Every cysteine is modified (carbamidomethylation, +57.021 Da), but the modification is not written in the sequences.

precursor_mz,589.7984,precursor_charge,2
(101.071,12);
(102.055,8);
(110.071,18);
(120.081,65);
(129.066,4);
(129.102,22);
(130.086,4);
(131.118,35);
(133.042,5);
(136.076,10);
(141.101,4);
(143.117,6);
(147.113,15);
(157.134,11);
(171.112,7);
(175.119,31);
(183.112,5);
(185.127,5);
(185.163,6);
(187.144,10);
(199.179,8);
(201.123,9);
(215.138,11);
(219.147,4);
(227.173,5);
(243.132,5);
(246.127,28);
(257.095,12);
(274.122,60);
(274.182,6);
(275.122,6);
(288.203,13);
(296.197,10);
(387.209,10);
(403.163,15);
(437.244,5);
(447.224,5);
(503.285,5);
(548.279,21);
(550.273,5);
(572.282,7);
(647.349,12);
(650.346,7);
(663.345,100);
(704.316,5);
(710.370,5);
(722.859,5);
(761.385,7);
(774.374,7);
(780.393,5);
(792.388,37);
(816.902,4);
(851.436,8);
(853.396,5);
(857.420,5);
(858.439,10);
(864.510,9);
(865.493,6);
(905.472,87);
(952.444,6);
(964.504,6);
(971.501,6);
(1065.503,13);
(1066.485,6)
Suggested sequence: LCLEPEYVR
Confidence in the match: 0.99
Mass error: +1.8 ppm; Bond coverage: 5 of 8; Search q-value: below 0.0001; Precursor neutral mass: 1177.582 Da
Peak labels: 102.055 (Imm-E); 133.042 (Imm-C(cam)); 136.076 (Imm-Y); 175.119 (y1); 215.138 (int. LE-CO); 243.132 (int. LE); 246.127 (a2); 274.122 (b2); 387.209 (b3); 403.163 (int. CLE); 548.279 (y4-H2O); 663.345 (y5); 774.374 (y6-H2O); 792.388 (y6); 905.472 (y7); 1065.503 (y8)

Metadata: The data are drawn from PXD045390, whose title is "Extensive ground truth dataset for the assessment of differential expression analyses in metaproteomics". The digestion used trypsin. Instrument: Orbitrap Exploris 480 (fragmentation by HCD).